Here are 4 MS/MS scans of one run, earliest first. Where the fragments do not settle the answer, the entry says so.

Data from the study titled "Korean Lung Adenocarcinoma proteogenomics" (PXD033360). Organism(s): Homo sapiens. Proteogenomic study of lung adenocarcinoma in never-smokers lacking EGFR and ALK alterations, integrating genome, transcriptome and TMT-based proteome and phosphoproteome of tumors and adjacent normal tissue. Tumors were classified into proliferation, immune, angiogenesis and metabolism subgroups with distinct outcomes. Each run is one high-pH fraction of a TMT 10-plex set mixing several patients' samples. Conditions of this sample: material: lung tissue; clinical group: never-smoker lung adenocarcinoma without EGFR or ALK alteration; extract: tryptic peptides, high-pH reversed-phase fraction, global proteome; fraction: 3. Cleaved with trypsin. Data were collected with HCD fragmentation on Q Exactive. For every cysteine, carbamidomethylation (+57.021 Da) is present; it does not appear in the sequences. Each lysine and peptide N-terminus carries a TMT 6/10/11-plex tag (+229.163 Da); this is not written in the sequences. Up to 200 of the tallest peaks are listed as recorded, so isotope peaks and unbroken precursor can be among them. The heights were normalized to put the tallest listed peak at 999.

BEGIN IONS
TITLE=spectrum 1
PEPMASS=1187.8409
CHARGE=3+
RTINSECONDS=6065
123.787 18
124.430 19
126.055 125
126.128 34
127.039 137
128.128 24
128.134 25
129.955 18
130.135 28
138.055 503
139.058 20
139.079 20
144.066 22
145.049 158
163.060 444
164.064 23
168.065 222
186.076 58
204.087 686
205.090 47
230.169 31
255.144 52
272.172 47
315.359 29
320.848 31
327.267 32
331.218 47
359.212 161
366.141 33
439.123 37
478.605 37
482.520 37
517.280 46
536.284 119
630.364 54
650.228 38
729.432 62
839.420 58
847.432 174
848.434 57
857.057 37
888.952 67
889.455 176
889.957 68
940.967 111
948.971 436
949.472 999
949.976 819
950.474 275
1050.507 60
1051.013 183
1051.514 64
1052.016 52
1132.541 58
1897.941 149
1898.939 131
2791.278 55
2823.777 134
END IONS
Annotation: no ion series assigned
Candidate peptides: no peptide assigned

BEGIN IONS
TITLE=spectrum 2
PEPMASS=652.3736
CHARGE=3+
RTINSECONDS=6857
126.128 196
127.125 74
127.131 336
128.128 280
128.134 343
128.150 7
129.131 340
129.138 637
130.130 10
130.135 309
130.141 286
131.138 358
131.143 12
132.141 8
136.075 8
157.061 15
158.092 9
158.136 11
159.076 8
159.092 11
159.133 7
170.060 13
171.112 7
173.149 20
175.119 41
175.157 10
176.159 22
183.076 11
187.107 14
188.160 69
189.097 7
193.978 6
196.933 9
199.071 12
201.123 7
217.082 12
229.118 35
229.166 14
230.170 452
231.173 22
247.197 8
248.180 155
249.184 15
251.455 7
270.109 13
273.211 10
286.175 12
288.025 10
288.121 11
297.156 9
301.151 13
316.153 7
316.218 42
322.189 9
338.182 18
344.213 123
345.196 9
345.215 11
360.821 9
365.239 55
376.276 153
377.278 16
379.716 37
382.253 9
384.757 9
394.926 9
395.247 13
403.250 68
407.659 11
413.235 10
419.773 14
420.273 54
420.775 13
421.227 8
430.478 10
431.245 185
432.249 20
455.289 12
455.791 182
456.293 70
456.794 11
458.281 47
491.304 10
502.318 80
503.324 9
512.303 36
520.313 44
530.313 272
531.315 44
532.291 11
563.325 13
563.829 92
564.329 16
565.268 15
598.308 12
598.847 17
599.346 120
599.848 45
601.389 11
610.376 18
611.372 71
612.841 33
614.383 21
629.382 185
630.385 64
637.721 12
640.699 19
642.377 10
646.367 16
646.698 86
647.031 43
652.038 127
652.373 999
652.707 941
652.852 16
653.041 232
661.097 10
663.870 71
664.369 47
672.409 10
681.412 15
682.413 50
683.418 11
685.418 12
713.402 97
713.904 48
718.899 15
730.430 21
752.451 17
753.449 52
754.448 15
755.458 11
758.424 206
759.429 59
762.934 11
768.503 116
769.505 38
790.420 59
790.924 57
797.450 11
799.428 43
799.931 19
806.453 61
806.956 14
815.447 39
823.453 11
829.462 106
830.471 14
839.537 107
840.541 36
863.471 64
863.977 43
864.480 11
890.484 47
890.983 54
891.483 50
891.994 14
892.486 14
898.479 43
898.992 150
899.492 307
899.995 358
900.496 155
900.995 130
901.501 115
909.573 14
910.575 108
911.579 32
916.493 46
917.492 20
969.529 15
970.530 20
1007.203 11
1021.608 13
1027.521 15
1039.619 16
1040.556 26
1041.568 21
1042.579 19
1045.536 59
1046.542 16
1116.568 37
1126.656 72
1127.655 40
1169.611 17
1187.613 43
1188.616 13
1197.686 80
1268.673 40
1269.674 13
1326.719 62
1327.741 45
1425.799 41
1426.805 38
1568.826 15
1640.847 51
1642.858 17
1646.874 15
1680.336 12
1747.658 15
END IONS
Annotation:
ion	m/z
reporter ion	126.128
reporter ion	127.125
reporter ion	127.131
reporter ion	128.128
reporter ion	128.134
reporter ion	129.131
reporter ion	129.138
reporter ion	130.130
reporter ion	130.135
reporter ion	130.141
reporter ion	131.138
reporter ion	131.143
reporter ion 13C	132.141
whole tag	230.170
whole tag 13C	231.173
y3-NH3^2+	297.156
a2	316.218
b2	344.213
b2 13C	345.215
y1	376.276
y1 13C	377.278
a3	403.250
b3-H2O	413.235
b3	431.245
b3 13C	432.249
a4	502.318
a4 13C	503.324
b4-H2O	512.303
b4	530.313
b4 13C	531.315
y6^2+	599.346
y6^2+ 13C	599.848
parent-H2O^3+	646.367
parent-NH3^3+	646.698
parent-NH3^3+ 13C	647.031
parent^3+	652.373
parent^3+ 13C	652.707
parent^3+ 13C2	653.041
y8^2+	713.402
y8^2+ 13C	713.904
a6	730.430
b6	758.424
b6 13C	759.429
y9^2+	762.934
b11^2+	790.420
b11^2+ 13C	790.924
y10-H2O^2+	797.450
y10^2+	806.453
y10^2+ 13C	806.956
y6	1197.686
b9-H2O	1327.741
y8	1425.799
y8 13C	1426.805
Candidate peptides:
* GGSVDITKESM[+15.9949]K | 0.45

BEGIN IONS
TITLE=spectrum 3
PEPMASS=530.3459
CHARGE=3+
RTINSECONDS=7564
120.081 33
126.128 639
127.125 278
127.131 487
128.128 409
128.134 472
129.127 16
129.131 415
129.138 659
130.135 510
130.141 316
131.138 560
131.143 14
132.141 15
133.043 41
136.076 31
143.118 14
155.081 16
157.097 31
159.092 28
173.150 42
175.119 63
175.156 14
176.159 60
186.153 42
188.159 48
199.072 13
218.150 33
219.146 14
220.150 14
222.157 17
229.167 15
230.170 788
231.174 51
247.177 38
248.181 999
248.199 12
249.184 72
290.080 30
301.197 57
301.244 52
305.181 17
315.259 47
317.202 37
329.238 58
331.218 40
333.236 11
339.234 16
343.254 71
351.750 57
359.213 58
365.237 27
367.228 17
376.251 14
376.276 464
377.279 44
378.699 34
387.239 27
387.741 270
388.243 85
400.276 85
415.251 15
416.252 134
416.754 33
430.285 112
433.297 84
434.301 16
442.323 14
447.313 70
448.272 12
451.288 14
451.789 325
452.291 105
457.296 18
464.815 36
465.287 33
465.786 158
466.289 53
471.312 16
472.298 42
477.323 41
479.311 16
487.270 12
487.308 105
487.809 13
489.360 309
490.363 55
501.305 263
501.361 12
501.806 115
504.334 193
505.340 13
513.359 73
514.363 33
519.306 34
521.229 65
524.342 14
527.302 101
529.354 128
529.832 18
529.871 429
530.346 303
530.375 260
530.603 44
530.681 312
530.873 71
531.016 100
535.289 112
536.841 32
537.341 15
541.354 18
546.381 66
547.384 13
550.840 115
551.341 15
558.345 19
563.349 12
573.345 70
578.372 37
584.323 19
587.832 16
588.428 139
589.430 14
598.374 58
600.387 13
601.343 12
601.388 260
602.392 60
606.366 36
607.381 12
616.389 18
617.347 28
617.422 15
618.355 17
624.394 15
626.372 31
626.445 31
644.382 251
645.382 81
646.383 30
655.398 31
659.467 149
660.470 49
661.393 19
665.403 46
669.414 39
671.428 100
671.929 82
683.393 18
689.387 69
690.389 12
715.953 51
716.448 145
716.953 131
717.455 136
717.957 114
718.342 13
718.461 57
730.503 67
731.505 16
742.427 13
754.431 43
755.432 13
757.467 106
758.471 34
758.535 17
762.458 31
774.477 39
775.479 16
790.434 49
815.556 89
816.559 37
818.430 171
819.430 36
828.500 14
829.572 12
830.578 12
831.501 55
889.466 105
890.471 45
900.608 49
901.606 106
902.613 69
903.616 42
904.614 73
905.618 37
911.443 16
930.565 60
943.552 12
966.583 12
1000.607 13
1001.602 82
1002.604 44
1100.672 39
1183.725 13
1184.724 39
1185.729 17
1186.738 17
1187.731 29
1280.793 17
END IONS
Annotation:
ion	m/z
reporter ion	126.128
reporter ion	127.125
reporter ion	127.131
reporter ion	128.128
reporter ion	128.134
reporter ion	129.127
reporter ion	129.131
reporter ion	129.138
reporter ion	130.135
reporter ion	130.141
reporter ion	131.138
reporter ion	131.143
reporter ion 13C	132.141
whole tag	230.170
whole tag 13C	231.174
y1	376.276
y1 13C	377.279
y7^2+	451.288
b5^2+	465.786
b5^2+ 13C	466.289
y2	489.360
y2 13C	490.363
b6^2+	501.305
b6^2+ 13C	501.806
parent-H2O^3+	524.342
parent^3+	530.346
parent^3+ 13C	530.681
parent^3+ 13C2	531.016
b7^2+	550.840
b7^2+ 13C	551.341
y3	588.428
y3 13C	589.430
b8-H2O^2+	598.374
b8^2+	607.381
y4	659.467
y4 13C	660.470
y5	730.503
y5 13C	731.505
b5	930.565
b6	1001.602
b6 13C	1002.604
b7	1100.672
Candidate peptides:
* KTGNAAVIK | 0.20
* KDLDGLIK | 0.05
The fragments do not clearly separate these candidates.

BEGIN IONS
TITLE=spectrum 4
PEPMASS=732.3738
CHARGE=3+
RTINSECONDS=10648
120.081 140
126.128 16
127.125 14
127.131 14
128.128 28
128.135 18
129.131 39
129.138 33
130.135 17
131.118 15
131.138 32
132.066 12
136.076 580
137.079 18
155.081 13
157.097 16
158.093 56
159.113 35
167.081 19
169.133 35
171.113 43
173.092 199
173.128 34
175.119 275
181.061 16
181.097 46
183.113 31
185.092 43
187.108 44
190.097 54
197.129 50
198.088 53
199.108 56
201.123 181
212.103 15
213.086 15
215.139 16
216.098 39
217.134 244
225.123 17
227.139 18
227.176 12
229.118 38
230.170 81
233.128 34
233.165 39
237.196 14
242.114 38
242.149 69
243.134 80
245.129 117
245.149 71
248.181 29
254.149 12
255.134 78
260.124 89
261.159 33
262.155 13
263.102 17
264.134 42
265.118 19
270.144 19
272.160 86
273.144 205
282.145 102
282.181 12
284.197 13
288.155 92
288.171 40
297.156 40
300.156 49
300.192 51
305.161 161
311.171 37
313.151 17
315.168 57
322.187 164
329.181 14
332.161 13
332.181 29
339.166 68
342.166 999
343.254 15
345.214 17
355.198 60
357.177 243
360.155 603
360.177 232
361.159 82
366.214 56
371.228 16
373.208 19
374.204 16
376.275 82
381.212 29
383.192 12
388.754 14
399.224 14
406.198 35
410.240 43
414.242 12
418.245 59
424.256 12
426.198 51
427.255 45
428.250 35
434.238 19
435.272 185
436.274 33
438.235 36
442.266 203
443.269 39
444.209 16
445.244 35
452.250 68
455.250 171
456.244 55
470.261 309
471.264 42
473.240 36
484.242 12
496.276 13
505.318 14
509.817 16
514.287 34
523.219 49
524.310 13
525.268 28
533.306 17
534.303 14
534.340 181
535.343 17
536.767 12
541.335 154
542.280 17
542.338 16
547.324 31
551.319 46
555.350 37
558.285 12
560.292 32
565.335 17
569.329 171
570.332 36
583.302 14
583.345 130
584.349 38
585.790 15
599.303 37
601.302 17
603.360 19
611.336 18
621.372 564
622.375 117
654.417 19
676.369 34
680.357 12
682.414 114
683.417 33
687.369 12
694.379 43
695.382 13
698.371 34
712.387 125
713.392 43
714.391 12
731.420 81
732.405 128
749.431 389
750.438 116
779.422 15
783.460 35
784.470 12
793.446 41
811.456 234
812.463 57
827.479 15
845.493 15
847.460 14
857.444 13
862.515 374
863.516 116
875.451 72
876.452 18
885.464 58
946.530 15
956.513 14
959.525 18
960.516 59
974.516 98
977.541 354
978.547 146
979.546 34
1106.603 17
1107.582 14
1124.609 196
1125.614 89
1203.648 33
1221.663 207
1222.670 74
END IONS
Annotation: no ion series assigned
Candidate peptides: no peptide assigned